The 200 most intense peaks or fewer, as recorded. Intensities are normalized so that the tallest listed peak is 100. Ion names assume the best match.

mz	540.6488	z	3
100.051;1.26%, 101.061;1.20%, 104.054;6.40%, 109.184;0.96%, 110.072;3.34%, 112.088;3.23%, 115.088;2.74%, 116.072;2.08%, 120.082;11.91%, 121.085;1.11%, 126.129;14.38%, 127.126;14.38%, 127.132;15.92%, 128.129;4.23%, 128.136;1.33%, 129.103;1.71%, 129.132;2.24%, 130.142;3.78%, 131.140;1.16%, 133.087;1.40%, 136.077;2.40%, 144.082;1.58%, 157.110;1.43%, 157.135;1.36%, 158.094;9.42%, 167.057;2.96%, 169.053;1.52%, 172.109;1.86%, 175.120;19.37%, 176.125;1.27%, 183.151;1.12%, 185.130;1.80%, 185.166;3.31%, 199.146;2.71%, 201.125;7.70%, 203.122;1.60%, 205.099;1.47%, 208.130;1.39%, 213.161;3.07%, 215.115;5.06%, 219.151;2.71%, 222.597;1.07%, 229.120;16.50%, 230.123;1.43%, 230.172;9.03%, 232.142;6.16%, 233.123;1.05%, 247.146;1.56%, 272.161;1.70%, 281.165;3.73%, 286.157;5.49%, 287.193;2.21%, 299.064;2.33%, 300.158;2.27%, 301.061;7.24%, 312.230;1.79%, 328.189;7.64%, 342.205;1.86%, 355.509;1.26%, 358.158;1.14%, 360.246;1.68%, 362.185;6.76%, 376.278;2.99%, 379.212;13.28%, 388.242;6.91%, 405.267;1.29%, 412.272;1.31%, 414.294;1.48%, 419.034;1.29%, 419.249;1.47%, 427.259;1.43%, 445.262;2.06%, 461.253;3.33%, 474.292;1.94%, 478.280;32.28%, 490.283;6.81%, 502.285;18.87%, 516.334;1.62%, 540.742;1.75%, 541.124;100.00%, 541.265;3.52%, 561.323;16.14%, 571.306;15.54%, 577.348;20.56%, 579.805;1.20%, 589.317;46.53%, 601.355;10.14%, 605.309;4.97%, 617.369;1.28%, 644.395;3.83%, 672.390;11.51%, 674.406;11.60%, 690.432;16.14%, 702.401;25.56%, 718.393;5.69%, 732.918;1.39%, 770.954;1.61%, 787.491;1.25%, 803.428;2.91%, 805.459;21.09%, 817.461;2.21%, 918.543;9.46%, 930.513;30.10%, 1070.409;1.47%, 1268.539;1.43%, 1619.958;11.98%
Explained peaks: y1+ +R 175.120, y2+ +G 232.142, y3+ +F 379.212, y4+ +V 478.280, y5+ +V 577.348, y6+ +L 690.432, y7+ +D 805.459, y8+ +L 918.543, b1+ +(tmt)-G 287.193, b2+ +T 388.242, b3+ +N 502.285, b4+ +S 589.317, b5+ +L 702.401, b7+ +LD 930.513, y1-H2O+ 157.110, y1-NH3+ 158.094, y2-NH3+ 215.115, y3-NH3+ 362.185, y4-NH3+ 461.253, b4-H2O+ 571.306, a2+ 360.246, a3+ 474.292, a4+ 561.323, a5+ 674.406, LV-CO internal 185.166, VV internal 199.146, SL internal 201.125, FG internal 205.099, LV internal 213.161, VF-CO internal 219.151, LD internal 229.120, VF internal 247.146, LVV internal 312.230, DLV internal 328.189, LLD internal 342.205, DLVV internal 427.259, imm(R-NH3) 112.088, imm(F) 120.082, cleaved tag 230.172, tag reporter 126.129, tag reporter 127.126, tag reporter 127.132, tag reporter 128.129, tag reporter 128.136, tag reporter 129.132, tag reporter 130.142, tag reporter 131.140, imm(F) 13C 121.085, y1+ 13C 176.125, LD internal 13C 230.123
Ranked matches:
* (tmt)-GTNSLLDLVVFGR	99%
Elemental formula: C70[13C]4H123N18[15N]O21 | Cleavages seen: 12 of 12 | Protein match: Succinate dehydrogenase flavoprotein subunit (sdhA, Q0K8F9) | Protein positions: 405-417 | Neutral mass: 1618.925 Da | Peptide ends: one end was not made by the enzyme | Residues the ladder does not order: none

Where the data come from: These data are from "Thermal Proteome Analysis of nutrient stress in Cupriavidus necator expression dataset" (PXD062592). The origin of the sample is Cupriavidus necator H16. The study examines how Cupriavidus necator H16 responds to nitrogen limitation, which induces PHA bioplastic production. Cells were grown 48 h in minimal gluconate medium with full or limited ammonium. They were compared by expression proteomics and by TMT-labelled thermal proteome profiling of intact cells across a heat gradient. Recorded for this sample: strain: H16; material: cells. Peptides were produced with trypsin as the protease. Tandem mass spectra were obtained on Q Exactive. The peak lists were processed by MaxQuant, which moves fragments of known charge to their 1+ m/z.